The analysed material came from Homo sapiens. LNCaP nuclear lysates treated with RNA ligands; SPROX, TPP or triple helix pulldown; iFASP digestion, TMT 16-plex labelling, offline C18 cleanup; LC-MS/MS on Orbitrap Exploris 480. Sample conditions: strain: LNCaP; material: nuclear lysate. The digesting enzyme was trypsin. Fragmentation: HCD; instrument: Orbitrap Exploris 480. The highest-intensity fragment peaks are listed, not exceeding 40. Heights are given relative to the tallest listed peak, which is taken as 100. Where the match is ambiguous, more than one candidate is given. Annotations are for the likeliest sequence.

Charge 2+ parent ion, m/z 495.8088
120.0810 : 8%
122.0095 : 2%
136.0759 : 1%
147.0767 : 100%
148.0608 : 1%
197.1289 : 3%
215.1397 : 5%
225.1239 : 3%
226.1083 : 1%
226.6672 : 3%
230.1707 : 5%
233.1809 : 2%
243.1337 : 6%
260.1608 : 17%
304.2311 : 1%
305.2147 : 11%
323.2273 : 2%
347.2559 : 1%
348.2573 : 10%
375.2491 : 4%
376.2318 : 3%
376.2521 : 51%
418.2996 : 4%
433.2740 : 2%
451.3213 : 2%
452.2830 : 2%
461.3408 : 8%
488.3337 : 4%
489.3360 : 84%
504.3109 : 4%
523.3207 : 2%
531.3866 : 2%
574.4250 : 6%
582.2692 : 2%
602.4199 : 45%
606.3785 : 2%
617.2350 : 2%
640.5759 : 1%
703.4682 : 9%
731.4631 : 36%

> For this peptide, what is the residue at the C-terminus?
Alanine (A).

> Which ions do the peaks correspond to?
147.0767 y2 +GA | 260.1608 y3 +I | 418.2996 b1 +(+304.21)-L | 531.3866 b2 +L | 602.4199 b3 +A | 731.4631 b4 +E | 574.4250 a3 | 703.4682 a4 | 215.1397 int. EI-CO | 225.1239 int. EI-H2O | 243.1337 int. EI | 305.2147 tag ion

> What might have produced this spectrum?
{"(+304.21)-LLAEIGA": 0.90}

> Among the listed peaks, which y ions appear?
y2 and y3.